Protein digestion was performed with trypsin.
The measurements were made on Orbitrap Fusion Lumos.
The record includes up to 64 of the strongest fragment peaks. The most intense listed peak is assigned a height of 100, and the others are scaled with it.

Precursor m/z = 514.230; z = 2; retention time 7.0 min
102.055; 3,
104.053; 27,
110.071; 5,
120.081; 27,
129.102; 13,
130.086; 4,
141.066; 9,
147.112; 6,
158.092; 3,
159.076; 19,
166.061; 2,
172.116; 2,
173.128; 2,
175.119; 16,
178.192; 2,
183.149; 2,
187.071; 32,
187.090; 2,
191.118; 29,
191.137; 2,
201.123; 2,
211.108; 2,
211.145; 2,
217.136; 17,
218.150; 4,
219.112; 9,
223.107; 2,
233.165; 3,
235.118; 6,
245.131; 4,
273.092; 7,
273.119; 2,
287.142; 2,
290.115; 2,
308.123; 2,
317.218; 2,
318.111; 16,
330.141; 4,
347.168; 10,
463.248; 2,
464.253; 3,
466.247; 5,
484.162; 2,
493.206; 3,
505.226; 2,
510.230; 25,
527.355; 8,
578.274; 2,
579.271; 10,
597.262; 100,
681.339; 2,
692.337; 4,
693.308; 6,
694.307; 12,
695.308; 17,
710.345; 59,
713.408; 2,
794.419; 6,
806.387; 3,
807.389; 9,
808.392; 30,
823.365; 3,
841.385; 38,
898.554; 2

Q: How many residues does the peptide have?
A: It has 9 residues.

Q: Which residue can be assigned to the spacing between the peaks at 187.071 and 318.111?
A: For a gap of 131.040, the match is methionine (M), with residue mass 131.040.

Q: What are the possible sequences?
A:
1. GEMLSYGDR - 0.99

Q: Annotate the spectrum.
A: 597.262 is y5 | 710.345 is y6 | 841.385 is y7 | 187.071 is b2 | 104.053 is Imm-M | 510.230 is y4 | 159.076 is a2 | 217.136 is int ML-CO | 175.119 is y1 | 318.111 is b3 | 347.168 is y3 | 692.337 is y6-H2O | 330.141 is y3-NH3 | 245.131 is int ML | 102.055 is Imm-E | 493.206 is y4-NH3 | 158.092 is y1-NH3 | 505.226 is parent-H2O^2+ | 290.115 is a3 | 201.123 is int LS | 173.128 is int LS-CO | 308.123 is int SYG | 273.119 is y2-NH3
Further peaks fit a co-eluting peptide: AFLDDTNTK [z=2] - 147.112 is y1 | 219.112 is b2 | 463.248 is y4 | 578.274 is y5 | 693.308 is y6 | 806.387 is y7